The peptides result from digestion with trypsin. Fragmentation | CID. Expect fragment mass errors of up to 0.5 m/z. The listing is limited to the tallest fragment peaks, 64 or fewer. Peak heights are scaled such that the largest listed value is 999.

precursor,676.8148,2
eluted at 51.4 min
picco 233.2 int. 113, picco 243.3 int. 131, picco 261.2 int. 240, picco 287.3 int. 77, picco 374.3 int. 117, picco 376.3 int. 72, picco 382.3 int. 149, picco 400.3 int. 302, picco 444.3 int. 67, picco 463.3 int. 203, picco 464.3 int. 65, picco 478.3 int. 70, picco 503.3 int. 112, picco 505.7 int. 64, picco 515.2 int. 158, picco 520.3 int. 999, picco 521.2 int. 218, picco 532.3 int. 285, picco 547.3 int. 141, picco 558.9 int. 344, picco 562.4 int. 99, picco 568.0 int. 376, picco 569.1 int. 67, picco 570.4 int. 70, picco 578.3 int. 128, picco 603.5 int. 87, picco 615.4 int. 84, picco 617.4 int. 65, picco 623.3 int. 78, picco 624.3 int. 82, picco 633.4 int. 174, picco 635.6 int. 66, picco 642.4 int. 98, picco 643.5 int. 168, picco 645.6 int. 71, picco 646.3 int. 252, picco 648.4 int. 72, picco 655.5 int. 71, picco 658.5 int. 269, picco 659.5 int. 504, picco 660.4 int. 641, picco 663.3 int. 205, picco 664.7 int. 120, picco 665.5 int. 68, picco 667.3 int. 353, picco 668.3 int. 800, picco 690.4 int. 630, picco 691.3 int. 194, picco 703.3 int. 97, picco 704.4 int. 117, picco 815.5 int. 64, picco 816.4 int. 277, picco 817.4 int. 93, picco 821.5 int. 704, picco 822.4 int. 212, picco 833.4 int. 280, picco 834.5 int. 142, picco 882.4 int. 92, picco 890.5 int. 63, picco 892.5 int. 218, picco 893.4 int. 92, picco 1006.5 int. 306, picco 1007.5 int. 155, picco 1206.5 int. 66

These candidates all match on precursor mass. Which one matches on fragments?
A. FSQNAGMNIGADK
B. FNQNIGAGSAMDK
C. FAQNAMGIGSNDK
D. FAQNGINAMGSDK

C
Matched fragment ions of the b and y series: 5 for A, 4 for B, 16 for C and 7 for D.

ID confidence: 99%
Matched peaks: 520.3 y5, 821.5 y8, 690.4 y7, 568.0 y11++, 667.3 precursor-H2O++, 558.9 y11-H2O++, 1006.5 y10, 532.3 b5, 833.4 b8, 816.4 b8-NH3, 646.3 b6-NH3, 521.2 y5 M+1, 892.5 y9, 822.4 y8 M+1, 663.3 b6, 463.3 y4, 691.3 y7 M+1, 633.4 y6, 515.2 b5-NH3, 1007.5 y10 M+1, 834.5 b8 M+1, 503.3 y5-NH3, 703.3 b7-NH3, 817.4 b8-NH3 M+1, 893.4 y9 M+1, 603.5 y12++, 376.3 y3, 444.3 b4-NH3, 1206.5 b12, 464.3 y4 M+1, 815.5 b8-H2O, 890.5 b9